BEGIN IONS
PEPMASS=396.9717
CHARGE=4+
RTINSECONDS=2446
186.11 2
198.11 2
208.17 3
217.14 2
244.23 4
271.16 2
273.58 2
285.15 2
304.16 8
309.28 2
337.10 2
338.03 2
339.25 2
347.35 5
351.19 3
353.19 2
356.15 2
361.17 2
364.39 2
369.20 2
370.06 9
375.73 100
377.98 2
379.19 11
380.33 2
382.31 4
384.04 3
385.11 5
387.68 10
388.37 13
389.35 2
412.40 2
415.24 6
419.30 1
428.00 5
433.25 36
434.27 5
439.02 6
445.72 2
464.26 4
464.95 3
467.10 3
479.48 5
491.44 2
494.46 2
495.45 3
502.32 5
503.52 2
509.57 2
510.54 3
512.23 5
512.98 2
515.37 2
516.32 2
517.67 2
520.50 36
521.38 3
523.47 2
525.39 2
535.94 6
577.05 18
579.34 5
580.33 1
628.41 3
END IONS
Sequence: NRPFLKPWIEER (0.99)
Calculated mass: 1583.8572 Da; Precursor mass error: +0.3 ppm; Backbone bonds with an ion: 6 of 11; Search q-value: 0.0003; Precursor neutral mass: 1583.858 Da
Ion assignments: 271.16 = b2, 304.16 = y2, 379.19 = b6 2+ or b9-H2O 3+, 433.25 = y3, 434.27 = y3 M+1, 520.50 = b8 2+, 535.94 = y8 2+, 577.05 = b9 2+, 628.41 = b5

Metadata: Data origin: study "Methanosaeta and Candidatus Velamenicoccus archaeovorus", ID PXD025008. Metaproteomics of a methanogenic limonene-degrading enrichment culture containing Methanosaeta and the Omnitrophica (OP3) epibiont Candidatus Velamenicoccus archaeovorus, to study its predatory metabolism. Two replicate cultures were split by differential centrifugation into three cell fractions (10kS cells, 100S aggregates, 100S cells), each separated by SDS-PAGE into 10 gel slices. Differential ultracentrifugation (10 000 S and 100 S), protein extraction, SDS-PAGE with 10 slices per lane, in-gel trypsin digestion, C18 ZipTip cleanup, Easy-nLC II nano-HPLC with LTQ Orbitrap Velos MS/MS. Experimental condition: run type: fraction series; organism: Methanosaeta and Candidatus Velamenicoccus archaeovorus (enrichment culture); material: cells; medium: methanogenic medium with limonene as carbon source; extract: 10 000 S pellet (10kS cells); fraction: gel slice 10. Digestion protease: trypsin. Acquisition: CID on LTQ Orbitrap Velos. Fragment m/z values are accurate only to about 0.5.